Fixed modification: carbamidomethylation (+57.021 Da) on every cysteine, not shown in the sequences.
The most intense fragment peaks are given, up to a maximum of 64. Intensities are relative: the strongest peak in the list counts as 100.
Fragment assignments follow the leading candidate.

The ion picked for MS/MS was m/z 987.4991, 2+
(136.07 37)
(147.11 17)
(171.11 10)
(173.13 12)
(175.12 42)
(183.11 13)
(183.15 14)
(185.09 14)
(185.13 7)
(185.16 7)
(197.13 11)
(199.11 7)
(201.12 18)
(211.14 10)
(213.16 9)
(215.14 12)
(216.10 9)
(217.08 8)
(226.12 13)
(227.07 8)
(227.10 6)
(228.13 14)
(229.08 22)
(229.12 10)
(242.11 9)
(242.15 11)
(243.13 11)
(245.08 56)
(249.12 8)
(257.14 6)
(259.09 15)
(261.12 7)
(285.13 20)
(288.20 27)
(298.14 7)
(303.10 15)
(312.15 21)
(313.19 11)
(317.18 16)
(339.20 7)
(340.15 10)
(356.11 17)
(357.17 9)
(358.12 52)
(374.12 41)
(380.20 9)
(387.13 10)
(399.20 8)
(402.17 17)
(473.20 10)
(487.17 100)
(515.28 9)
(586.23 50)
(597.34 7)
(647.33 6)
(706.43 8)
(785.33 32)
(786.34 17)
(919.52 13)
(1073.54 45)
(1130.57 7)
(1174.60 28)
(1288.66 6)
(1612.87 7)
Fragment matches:
147.11 y1
217.08 a2
227.07 b2-18
245.08 b2
340.15 b3-18
647.33 y6
1073.54 y10
1174.60 y11
Interpretation: EDIESIITPESIEQAATK, 0.85
Modifications: none | Elemental formula: C84H140N20O34 | Bonds covered: 5 of 17 | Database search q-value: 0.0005 | Protein's organism: Schistosoma mansoni | Measured neutral mass: 1972.984 Da | Residues the ladder does not order: E1-D2, I3-I7, P9-I12, E13-T17

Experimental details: In terms of species, the sample is from Schistosoma mansoni. The sample was digested using trypsin.